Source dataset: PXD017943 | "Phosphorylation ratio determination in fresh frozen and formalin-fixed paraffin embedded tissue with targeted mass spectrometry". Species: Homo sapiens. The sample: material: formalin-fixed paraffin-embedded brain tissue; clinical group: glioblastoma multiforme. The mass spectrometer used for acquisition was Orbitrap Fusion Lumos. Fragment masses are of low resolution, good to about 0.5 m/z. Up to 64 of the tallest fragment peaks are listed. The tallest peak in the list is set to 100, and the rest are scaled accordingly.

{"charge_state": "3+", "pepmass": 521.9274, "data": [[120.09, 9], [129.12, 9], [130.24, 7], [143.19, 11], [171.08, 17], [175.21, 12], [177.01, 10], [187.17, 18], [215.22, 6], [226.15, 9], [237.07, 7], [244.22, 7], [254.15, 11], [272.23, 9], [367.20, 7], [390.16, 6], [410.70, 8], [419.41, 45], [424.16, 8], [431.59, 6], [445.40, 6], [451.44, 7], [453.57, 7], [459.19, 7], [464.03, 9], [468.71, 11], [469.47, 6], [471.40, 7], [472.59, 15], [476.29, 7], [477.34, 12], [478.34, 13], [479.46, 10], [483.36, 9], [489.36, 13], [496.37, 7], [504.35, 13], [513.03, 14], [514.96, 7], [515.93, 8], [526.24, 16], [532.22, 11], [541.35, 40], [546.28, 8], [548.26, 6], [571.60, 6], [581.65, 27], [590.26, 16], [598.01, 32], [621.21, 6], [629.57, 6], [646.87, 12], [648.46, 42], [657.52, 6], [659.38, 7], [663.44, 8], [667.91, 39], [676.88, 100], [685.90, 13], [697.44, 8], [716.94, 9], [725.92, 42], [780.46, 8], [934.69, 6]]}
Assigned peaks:
imm. F: 120.09
a_2: 143.19
b_2: 171.08
y_1: 175.21
a_3: 244.22
b_3-18: 254.15
b_3: 272.23
b_4-18: 367.20
y_3: 419.41
y_7^2: 468.71
y_8-98^2: 477.34
p-98^3: 489.36
b_5-17: 496.37
y_8^2: 526.24
y_9-98^2: 541.35
y_9^2: 590.26
y_10-98^2: 598.01
y_11-98^2: 648.46
y_12-98^2: 676.88
y_11^2: 697.44
y_12-18^2: 716.94
y_12^2: 725.92
y_6: 780.46
Candidates, best first:
  IGTLQDRPPS[Phospho]PFR, 99%
Mods: phosphorylation on S10; Formula: C66H107N20O22P; Theoretical neutral mass: 1562.7606 Da; Backbone bonds with an ion: 9 of 12; Protein match: Pleckstrin homology-like domain family B member 1 (PHLDB1, Q86UU1); Protein positions: 395-407; Protein's organism: Homo sapiens; Neutral mass: 1562.760 Da